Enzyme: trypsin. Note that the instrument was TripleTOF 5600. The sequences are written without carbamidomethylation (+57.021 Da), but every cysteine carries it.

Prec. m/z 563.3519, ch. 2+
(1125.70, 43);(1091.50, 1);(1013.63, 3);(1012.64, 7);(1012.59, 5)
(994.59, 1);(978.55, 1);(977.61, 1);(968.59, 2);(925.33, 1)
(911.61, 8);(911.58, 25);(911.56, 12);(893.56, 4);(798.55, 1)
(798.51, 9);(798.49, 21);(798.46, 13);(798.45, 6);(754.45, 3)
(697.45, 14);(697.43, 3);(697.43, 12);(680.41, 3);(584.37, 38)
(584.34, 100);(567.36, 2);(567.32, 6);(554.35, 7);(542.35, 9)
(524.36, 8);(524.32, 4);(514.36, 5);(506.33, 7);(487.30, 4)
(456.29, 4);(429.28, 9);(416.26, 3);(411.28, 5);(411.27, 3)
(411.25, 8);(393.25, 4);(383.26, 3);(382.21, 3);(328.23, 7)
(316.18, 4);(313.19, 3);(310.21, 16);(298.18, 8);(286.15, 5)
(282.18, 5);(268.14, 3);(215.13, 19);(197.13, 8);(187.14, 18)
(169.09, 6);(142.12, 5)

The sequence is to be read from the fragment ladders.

Precursor m/z 563.3519 at 2+ works out to 1124.689 Da neutral mass.

y ladder, starting at 19.018 for water plus a proton, read from the C-terminus:
y 416.26: +397.24 = residues not identified by this step
y 487.30: +71.04 = A
y 584.34: +97.04 = P
y 697.43: +113.09 = L/I
y 798.49: +101.06 = T
y 911.56: +113.07 = L/I
y 1012.59: +101.03 = T
Step from the last y ion to MH+: 113.11 = L/I

b-ion series, N-terminus onward, starting at 1.007 (a proton):
b2 215.13: +214.12 = a gap that fits L/I + T (order open)
b3 328.23: +113.10 = L/I
b4 429.28: +101.05 = T
b5 542.35: +113.07 = L/I

What the steps support is LTLTLPA[397.24 Da]; they leave the rest open. I and L are not distinguished.

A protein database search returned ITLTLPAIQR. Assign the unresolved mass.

Gap 397.24 -> IQR (397.244)
Calculated mass 1124.692 Da; observed 1124.689 Da.

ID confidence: near certain
Peak annotations:
y5: 584.34
parent: 1125.70
y7: 798.49
b2: 215.13
a2: 187.14
b3-18: 310.21
y8: 911.56
b5: 542.35
b4: 429.28
b2-18: 197.13
parent-18^2+: 554.35
b3: 328.23
y5-17: 567.32
internal LPA: 282.18
y2-17: 286.15
a5: 514.36
y9: 1012.59
y8-18: 893.56
y8^2+: 456.29
y4: 487.30
y3: 416.26
internal AIQ: 313.19
y6: 697.43
y6-17: 680.41
y9-18: 994.59